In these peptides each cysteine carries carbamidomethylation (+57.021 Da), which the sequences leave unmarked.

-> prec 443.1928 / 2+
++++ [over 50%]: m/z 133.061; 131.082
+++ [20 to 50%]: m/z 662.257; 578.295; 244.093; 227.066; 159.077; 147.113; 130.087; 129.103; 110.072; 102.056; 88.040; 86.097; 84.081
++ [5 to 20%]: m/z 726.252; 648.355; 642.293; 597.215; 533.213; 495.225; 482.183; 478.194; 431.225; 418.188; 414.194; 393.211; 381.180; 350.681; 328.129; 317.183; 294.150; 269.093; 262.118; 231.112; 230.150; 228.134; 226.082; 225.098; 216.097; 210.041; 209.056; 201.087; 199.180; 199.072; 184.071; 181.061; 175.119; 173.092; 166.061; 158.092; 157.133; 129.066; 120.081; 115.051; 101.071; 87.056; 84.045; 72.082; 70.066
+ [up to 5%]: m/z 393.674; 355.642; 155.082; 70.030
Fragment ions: [(147.11, "y1"), (381.18, "y3"), (495.23, "y4"), (642.29, "y5"), (244.09, "b2"), (129.10, "y1-H2O"), (130.09, "y1-NH3"), (478.19, "y4-NH3"), (226.08, "b2-H2O"), (227.07, "b2-NH3"), (87.06, "a1"), (216.10, "a2"), (84.05, "imm(E-H2O)"), (84.08, "imm(K-NH3)"), (102.06, "imm(E)"), (120.08, "imm(F)")]
Peptide: NEFNAM(+31.99)K
Probability: 0.90
Other possibilities: none close
Chemical formula: C36H56N10O14S; Calculated mass: 884.3698 Da; Precursor error: +1.4 ppm; Intensity explained: 32%; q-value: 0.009; Taxon: Caenorhabditis elegans

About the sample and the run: Species listed for the study: Caenorhabditis elegans and Homo sapiens. Digestion was done with trypsin. These are HCD spectra acquired on Q Exactive HF.